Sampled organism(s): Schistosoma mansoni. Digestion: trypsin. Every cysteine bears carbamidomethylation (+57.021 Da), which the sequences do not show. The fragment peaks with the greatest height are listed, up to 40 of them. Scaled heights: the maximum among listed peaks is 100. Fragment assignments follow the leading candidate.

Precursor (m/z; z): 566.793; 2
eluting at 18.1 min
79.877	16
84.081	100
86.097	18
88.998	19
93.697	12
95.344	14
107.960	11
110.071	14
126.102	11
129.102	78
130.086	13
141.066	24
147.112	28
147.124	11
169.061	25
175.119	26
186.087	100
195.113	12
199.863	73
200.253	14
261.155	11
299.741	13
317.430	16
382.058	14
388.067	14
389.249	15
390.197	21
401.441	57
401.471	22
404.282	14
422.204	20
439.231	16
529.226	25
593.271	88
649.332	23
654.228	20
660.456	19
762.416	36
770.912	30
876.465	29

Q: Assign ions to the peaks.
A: immonium K-NH3 = 84.081; immonium L/I = 86.097; y1-H2O = 129.102; y1-NH3 = 130.086; y1 = 147.112; b2-NH3 = 169.061; b2 = 186.087; y2 = 261.155; y3 = 390.197; y5 = 649.332; y6 = 762.416; y7 = 876.465

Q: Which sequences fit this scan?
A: ANANLMKENK
Reliability: 99%

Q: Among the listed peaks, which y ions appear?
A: y1, y2, y3, y5, y6 and y7.

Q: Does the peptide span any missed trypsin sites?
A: 1, C-terminal to K7.

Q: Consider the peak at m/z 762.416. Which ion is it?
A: m/z 762.416 = y6; the last 6 residues (LMKENK), charge 1+.

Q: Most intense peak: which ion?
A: It is b2 at m/z 186.087: the first 2 residues (AN), charge 1+.